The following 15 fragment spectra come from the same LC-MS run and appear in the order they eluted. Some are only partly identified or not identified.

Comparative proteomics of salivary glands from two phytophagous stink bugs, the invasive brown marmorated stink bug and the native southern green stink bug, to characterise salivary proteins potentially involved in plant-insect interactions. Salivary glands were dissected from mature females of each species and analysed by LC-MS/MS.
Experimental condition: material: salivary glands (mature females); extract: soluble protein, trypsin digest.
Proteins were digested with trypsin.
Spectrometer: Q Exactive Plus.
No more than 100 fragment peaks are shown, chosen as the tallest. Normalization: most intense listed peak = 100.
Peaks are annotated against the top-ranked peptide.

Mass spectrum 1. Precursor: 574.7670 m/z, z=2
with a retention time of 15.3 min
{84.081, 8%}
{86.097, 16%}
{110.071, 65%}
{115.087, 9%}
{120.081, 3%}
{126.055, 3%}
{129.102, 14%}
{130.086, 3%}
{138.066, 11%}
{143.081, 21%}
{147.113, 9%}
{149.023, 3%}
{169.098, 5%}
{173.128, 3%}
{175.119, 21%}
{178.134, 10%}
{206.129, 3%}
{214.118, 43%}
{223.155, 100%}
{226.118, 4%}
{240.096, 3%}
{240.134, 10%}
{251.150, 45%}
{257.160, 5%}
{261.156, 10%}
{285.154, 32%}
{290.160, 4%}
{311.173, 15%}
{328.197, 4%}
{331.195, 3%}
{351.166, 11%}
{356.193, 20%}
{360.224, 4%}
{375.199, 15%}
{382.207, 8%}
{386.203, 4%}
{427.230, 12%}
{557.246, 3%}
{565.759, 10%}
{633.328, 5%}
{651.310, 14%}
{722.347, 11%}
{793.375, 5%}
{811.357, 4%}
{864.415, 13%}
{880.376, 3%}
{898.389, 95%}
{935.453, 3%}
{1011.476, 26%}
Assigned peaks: -
Candidates: unknown

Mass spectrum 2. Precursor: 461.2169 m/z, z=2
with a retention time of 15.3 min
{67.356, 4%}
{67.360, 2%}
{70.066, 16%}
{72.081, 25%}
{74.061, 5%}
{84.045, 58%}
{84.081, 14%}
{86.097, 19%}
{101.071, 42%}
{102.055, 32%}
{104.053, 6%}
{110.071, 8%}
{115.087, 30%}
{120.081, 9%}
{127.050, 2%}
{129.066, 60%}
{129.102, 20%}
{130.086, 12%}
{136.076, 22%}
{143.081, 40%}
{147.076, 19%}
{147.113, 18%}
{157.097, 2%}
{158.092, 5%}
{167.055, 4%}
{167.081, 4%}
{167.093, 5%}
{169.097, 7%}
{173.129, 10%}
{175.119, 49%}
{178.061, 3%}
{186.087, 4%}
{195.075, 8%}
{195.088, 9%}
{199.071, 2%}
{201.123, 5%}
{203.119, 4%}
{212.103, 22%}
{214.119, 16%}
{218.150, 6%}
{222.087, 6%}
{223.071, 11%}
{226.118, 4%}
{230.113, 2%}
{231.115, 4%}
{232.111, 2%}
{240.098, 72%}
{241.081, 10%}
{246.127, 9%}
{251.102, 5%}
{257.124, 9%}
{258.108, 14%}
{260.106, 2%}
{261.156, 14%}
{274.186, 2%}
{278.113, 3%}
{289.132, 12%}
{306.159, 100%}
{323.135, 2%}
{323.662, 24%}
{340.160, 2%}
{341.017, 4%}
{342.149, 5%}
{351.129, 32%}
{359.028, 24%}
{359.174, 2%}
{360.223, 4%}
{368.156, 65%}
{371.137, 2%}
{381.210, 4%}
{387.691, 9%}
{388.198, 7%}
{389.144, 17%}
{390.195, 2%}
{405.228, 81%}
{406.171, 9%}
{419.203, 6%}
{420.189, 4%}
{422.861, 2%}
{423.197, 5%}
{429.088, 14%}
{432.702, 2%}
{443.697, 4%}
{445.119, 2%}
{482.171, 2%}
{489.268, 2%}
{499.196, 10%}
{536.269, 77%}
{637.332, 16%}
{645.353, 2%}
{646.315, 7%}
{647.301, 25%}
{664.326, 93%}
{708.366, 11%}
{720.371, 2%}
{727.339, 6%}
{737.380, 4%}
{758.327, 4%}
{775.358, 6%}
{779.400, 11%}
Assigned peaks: 72.081 -> imm V, 84.045 -> imm E-H2O, 101.071 -> imm Q, 102.055 -> a(1), 104.053 -> imm M, 158.092 -> y(1)-NH3, 175.119 -> y(1), 203.119 -> internal MV-CO, 230.113 -> a(2), 231.115 -> internal MV, 232.111 -> internal QM-CO, 240.098 -> b(2)-H2O, 241.081 -> b(2)-NH3, 257.124 -> internal QQ, 258.108 -> b(2), 260.106 -> internal QM, 289.132 -> y(2)-NH3, 306.159 -> y(2), 359.174 -> internal QMV, 368.156 -> b(3)-H2O, 388.198 -> y(3)-NH3, 405.228 -> y(3), 499.196 -> b(4)-H2O, 536.269 -> y(4), 647.301 -> y(5)-NH3, 664.326 -> y(5), 775.358 -> y(6)-NH3
Candidates:
1. EQQMVMR (90%)
Intensity explained: 54%; Stretches of unproven order: E1-Q2

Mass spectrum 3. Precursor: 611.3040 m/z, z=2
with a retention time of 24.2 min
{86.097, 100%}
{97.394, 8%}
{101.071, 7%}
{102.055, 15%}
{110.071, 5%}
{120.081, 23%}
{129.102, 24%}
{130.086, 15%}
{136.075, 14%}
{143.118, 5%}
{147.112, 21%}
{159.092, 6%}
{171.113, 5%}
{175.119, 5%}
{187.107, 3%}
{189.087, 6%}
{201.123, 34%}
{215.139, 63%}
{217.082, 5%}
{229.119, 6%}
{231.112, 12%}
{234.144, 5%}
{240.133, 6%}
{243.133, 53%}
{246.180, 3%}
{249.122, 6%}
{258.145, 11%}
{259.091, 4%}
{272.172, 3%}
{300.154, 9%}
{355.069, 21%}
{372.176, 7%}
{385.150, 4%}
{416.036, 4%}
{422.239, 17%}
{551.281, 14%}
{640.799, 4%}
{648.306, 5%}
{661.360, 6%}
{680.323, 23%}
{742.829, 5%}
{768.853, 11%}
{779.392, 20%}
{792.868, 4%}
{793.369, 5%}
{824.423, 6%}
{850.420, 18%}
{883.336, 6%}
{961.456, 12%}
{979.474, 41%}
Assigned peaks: 86.097 -> imm L/I, 101.071 -> imm Q, 102.055 -> imm E, 120.081 -> imm F, 129.102 -> y(1)-H2O, 130.086 -> y(1)-NH3, 143.118 -> internal AV-CO, 147.112 -> y(1), 171.113 -> internal AV, 201.123 -> internal VE-CO, 215.139 -> a(2), 229.119 -> internal VE, 243.133 -> b(2), 258.145 -> y(2)-NH3, 259.091 -> internal EE, 300.154 -> internal EAV, 372.176 -> b(3), 422.239 -> y(3), 551.281 -> y(4), 680.323 -> y(5), 779.392 -> y(6), 961.456 -> y(8)-H2O, 979.474 -> y(8)
Candidates:
1. LEEAVEEFQK (99%)
Intensity explained: 74%; Stretches of unproven order: L1-E2, F8-Q9

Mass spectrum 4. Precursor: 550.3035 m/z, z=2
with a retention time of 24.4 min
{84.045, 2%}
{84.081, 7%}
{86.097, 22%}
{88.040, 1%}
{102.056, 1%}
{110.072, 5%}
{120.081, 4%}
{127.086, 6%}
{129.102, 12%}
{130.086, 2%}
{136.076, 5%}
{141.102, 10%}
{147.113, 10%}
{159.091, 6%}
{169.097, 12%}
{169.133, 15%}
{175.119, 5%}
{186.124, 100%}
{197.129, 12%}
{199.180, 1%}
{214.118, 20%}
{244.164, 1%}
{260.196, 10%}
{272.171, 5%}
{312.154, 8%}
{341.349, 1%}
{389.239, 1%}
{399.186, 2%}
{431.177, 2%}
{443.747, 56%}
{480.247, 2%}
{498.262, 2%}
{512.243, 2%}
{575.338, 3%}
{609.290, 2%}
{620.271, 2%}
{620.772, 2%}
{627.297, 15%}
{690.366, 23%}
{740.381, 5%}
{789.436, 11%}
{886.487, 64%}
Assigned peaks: 84.045 -> imm E-H2O, 84.081 -> imm K-NH3, 86.097 -> imm L/I, 88.040 -> imm D, 102.056 -> imm E, 129.102 -> y(1)-H2O, 130.086 -> y(1)-NH3, 147.113 -> y(1), 169.133 -> internal VP-CO, 186.124 -> a(2), 197.129 -> internal VP, 214.118 -> b(2), 260.196 -> y(2), 312.154 -> internal PVD, 389.239 -> y(3), 399.186 -> internal PVDS, 431.177 -> internal DSVE, 443.747 -> y(8)++, 575.338 -> y(5), 627.297 -> internal PVDSVE, 690.366 -> y(6), 789.436 -> y(7), 886.487 -> y(8)
Candidates:
1. NVPVDSVEIK (98%)
Intensity explained: 84%; Stretches of unproven order: N1-V2, S6-V7

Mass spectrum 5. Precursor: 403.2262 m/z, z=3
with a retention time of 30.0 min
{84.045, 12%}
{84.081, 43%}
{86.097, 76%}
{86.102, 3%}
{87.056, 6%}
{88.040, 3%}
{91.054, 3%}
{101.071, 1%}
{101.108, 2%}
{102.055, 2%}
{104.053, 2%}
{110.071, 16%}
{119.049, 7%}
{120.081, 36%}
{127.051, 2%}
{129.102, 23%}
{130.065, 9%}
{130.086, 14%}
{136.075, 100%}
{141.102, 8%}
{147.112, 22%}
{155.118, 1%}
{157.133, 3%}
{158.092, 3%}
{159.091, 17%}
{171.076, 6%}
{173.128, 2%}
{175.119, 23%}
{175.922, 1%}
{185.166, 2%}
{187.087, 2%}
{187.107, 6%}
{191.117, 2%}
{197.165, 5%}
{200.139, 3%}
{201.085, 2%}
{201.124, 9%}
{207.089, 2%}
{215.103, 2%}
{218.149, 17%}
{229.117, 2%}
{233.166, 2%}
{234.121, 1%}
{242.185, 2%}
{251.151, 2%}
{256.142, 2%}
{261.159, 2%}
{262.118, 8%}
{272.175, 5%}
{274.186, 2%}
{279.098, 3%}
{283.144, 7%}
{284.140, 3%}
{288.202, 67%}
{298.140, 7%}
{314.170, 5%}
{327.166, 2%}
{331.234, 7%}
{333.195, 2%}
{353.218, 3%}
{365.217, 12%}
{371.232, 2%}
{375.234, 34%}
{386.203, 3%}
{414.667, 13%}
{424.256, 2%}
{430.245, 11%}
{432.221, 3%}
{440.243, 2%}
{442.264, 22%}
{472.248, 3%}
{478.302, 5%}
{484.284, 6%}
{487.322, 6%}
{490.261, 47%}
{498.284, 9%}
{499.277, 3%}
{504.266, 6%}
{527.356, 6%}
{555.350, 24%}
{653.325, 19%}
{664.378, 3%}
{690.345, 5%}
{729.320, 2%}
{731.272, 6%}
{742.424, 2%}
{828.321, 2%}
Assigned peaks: 84.045 -> imm E-H2O, 84.081 -> imm K-NH3, 86.097 -> imm L/I, 88.040 -> imm D, 101.108 -> a(1), 102.055 -> imm E, 136.075 -> imm Y, 158.092 -> y(1)-NH3, 173.128 -> internal SL-CO, 175.119 -> y(1), 201.085 -> internal EA, 201.124 -> internal SL, 242.185 -> b(2), 279.098 -> internal YD, 288.202 -> y(2), 314.170 -> internal LEA, 327.166 -> y(5)++, 353.218 -> b(3)-H2O, 371.232 -> b(3), 375.234 -> y(3), 424.256 -> b(4)-H2O, 442.264 -> b(4), 472.248 -> y(4)-H2O, 490.261 -> y(4), 527.356 -> a(5), 555.350 -> b(5), 653.325 -> y(5)
Candidates:
1. KLEALYDSLR (98%)
Intensity explained: 58%; Stretches of unproven order: K1-L2

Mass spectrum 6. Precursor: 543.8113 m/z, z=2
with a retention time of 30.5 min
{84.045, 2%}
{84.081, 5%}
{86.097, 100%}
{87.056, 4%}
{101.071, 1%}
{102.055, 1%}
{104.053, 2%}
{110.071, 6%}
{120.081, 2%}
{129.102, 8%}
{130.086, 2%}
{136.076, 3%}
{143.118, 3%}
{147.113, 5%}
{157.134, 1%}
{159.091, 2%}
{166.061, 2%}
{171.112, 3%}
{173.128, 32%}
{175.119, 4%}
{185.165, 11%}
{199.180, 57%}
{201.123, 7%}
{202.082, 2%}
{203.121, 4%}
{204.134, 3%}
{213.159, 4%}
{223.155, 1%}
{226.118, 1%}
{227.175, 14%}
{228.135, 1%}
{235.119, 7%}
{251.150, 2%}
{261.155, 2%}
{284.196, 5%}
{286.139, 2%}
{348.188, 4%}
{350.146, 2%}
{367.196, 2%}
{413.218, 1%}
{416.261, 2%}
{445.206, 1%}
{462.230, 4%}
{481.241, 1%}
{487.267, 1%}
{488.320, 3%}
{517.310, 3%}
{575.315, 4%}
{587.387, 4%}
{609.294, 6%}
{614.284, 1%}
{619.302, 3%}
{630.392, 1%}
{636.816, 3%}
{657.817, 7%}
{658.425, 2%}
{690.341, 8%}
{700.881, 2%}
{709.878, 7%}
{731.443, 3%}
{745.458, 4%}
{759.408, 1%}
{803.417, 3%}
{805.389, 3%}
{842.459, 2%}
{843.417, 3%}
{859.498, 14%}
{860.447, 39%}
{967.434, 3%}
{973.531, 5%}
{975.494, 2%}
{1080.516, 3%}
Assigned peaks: -
Candidates: unidentified

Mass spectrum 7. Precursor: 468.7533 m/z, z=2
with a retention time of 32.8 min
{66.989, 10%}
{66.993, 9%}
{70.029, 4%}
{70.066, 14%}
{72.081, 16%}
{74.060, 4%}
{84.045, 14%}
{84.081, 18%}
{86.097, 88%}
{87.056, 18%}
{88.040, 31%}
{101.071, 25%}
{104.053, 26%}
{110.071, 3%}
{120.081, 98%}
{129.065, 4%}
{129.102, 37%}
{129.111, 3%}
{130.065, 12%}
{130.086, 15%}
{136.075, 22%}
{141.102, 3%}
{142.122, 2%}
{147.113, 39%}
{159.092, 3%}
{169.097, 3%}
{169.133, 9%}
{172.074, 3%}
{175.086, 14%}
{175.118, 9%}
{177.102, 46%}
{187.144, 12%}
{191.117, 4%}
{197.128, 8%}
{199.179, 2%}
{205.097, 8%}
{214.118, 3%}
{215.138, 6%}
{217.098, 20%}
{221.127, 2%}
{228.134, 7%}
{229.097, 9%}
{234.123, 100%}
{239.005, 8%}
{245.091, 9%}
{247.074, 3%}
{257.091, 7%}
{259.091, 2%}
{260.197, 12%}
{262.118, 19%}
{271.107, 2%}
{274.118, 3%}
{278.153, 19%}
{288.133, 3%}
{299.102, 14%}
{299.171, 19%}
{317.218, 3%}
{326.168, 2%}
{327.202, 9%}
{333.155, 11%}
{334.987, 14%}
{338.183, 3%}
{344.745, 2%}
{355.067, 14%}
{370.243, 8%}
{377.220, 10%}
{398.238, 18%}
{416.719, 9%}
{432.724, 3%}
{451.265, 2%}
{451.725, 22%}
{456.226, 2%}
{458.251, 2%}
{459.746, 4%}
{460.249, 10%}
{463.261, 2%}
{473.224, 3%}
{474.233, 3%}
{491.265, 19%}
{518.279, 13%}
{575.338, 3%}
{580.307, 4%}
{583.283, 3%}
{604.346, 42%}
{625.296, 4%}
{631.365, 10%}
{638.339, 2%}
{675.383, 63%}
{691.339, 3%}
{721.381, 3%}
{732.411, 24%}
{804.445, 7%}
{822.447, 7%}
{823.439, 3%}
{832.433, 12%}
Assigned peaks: 72.081 -> imm V, 84.081 -> imm K-NH3, 86.097 -> imm L/I, 87.056 -> a(1), 104.053 -> imm M, 120.081 -> imm F, 129.102 -> y(1)-H2O, 130.086 -> y(1)-NH3, 147.113 -> y(1), 214.118 -> internal NV, 228.134 -> internal LN, 234.123 -> a(2), 245.091 -> b(2)-NH3, 262.118 -> b(2), 278.153 -> y(2), 299.171 -> internal ALN, 327.202 -> internal LNV, 333.155 -> b(3), 377.220 -> y(3), 398.238 -> internal ALNV, 459.746 -> p-H2O++, 474.233 -> y(4)-NH3, 491.265 -> y(4), 604.346 -> y(5), 675.383 -> y(6), 822.447 -> y(7)
Candidates:
1. NFALNVMK (99%)
Intensity explained: 56%; Stretches of unproven order: none

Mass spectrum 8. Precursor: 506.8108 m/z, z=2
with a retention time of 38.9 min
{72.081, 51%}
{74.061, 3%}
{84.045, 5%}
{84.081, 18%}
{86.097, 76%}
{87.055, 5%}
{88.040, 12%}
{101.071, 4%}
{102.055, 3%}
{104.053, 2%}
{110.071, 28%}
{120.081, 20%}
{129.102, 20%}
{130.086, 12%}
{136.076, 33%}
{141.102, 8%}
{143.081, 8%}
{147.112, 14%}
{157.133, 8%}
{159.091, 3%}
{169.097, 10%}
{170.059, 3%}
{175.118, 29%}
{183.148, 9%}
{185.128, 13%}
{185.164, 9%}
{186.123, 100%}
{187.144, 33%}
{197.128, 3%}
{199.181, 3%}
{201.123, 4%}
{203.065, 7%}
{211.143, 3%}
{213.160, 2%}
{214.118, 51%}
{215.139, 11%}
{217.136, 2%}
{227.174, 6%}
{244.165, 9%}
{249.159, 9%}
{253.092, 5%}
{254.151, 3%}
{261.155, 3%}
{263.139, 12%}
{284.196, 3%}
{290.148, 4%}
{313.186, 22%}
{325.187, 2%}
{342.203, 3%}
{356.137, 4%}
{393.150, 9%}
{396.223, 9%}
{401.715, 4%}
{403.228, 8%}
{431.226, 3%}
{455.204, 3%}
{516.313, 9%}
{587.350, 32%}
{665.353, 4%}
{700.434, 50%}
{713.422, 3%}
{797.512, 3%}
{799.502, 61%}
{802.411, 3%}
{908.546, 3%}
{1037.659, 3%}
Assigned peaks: 72.081 -> imm V, 86.097 -> imm L/I, 87.055 -> a(1), 88.040 -> imm D, 157.133 -> internal IA-CO, 175.118 -> y(1), 185.128 -> internal IA, 185.164 -> internal VI-CO, 186.123 -> a(2), 199.181 -> internal LI-CO, 213.160 -> internal VI, 214.118 -> b(2), 227.174 -> internal LI, 284.196 -> internal VIA, 290.148 -> y(2), 313.186 -> b(3), 342.203 -> internal LID, 403.228 -> y(3), 516.313 -> y(4), 587.350 -> y(5), 700.434 -> y(6), 799.502 -> y(7)
Candidates:
1. NVVIALIDR (98%)
Intensity explained: 61%; Stretches of unproven order: N1-V2

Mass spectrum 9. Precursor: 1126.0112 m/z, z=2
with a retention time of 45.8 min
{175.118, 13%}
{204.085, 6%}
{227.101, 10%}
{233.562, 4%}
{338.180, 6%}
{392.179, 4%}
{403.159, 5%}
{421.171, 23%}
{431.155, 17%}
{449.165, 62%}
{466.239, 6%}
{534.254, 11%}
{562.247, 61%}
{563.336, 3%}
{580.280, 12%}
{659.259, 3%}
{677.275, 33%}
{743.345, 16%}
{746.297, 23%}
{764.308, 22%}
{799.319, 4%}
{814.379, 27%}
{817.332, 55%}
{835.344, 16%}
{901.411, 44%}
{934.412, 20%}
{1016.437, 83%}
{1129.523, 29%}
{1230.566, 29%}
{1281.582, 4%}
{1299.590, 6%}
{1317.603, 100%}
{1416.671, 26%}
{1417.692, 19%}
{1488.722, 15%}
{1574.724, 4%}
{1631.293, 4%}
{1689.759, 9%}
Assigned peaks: -
Candidates: not identified

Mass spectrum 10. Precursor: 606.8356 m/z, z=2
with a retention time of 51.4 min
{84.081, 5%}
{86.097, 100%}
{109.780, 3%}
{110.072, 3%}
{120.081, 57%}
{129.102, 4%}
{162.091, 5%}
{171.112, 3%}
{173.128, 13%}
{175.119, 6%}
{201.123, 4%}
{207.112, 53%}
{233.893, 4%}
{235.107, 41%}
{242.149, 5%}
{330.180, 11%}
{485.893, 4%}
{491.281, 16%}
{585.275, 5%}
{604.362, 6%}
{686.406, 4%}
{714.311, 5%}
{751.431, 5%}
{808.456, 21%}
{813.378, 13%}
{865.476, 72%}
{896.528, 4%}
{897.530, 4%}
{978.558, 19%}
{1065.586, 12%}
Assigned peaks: 84.081 -> imm K-NH3, 86.097 -> imm L/I, 120.081 -> imm F, 171.112 -> internal LG, 173.128 -> internal SL-CO, 175.119 -> y(1), 201.123 -> internal SL, 207.112 -> a(2), 235.107 -> b(2), 330.180 -> b(3)-H2O, 808.456 -> y(5), 865.476 -> y(6), 978.558 -> y(7), 1065.586 -> y(8)
Candidates:
1. FSLGYWKRR (85%)
Intensity explained: 82%; Stretches of unproven order: Y5-R8

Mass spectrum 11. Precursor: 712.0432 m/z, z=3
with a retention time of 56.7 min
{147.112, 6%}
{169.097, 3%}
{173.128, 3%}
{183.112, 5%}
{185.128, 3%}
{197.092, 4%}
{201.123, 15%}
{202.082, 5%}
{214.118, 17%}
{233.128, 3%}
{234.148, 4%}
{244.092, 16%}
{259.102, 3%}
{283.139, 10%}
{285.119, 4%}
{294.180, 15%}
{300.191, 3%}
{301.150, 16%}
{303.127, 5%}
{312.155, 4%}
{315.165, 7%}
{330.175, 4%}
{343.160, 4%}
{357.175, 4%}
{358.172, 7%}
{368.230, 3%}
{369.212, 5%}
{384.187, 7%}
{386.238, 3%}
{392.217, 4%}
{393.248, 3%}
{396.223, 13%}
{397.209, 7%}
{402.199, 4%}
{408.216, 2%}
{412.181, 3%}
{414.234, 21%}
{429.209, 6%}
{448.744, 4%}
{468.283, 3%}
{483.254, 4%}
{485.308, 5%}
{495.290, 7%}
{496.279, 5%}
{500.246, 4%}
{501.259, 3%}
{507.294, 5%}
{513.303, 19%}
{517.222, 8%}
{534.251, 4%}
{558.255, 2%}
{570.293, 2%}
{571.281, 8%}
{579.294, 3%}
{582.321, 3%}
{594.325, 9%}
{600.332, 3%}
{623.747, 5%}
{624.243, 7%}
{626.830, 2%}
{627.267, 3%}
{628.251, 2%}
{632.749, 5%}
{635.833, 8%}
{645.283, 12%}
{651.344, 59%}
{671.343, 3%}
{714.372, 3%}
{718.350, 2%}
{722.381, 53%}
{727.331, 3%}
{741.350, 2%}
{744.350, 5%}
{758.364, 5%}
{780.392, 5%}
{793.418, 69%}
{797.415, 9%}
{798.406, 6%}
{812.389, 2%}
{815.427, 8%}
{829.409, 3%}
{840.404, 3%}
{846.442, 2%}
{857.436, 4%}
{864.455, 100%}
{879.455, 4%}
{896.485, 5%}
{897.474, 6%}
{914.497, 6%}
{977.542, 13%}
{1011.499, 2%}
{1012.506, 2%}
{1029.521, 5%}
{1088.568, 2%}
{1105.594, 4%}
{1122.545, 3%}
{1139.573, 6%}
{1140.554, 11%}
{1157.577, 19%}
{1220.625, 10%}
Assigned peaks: -
Candidates: no peptide assigned

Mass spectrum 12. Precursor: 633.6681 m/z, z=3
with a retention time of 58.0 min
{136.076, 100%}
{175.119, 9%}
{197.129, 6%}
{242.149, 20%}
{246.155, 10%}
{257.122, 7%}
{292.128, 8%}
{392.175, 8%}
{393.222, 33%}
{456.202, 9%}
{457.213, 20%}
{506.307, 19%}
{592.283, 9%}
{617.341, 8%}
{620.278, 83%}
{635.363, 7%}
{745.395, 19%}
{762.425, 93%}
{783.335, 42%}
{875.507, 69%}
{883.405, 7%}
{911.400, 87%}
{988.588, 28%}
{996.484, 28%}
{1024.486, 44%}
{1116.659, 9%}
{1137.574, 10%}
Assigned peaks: 175.119 -> y(1), 456.202 -> y(7)++, 745.395 -> b(6)-NH3, 762.425 -> b(6), 875.507 -> b(7), 911.400 -> y(7), 988.588 -> b(8), 1024.486 -> y(8), 1137.574 -> y(9)
Candidates:
1. LRFM(ox)VVLIDDFEVMR (60%)

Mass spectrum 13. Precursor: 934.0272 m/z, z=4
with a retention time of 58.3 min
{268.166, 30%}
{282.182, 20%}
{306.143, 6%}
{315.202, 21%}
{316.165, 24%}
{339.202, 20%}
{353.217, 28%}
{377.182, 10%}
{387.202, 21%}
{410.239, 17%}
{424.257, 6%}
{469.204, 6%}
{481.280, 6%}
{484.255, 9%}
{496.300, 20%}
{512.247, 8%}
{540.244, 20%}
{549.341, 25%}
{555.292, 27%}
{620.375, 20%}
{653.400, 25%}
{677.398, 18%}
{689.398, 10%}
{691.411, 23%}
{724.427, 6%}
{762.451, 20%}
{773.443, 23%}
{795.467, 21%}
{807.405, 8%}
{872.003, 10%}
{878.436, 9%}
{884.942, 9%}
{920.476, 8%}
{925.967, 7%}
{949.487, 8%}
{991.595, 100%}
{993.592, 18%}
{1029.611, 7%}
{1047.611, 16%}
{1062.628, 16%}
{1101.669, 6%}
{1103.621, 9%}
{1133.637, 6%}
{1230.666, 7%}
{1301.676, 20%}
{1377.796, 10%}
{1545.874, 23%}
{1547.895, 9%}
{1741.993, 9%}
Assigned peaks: -
Candidates: unidentified

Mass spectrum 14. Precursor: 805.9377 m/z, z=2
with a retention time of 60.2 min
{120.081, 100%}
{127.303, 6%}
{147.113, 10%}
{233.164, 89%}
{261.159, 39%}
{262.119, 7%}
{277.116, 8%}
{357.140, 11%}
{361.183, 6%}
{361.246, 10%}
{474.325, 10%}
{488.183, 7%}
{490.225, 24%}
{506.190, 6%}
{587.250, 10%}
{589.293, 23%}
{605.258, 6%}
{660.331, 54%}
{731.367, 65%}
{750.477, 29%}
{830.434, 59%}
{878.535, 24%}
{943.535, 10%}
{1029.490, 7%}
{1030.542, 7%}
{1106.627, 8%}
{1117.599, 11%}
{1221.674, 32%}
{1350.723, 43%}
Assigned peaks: 120.081 -> imm F, 147.113 -> y(1), 233.164 -> a(2), 261.159 -> b(2), 277.116 -> internal FE, 361.246 -> y(3), 474.325 -> y(4), 750.477 -> y(6), 878.535 -> y(7), 1106.627 -> y(9), 1221.674 -> y(10), 1350.723 -> y(11)
Candidates:
1. LFEDDIQYLLTLK (99%)
Intensity explained: 56%; Stretches of unproven order: L1-F2, D5-I6, Y8-L9, T11-L12

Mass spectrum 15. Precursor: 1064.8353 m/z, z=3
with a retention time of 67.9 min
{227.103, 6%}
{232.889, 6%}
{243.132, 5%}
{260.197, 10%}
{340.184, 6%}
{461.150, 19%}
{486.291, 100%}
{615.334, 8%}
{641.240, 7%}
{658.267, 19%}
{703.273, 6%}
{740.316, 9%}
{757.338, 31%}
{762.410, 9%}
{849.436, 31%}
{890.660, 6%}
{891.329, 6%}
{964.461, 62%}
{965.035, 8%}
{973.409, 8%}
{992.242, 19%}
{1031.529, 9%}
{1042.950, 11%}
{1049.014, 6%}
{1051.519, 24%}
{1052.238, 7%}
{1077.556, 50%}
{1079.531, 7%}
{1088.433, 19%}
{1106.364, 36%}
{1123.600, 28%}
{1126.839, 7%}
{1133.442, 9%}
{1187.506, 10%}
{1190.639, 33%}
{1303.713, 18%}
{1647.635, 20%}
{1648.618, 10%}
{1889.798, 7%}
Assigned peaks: -
Candidates: unassigned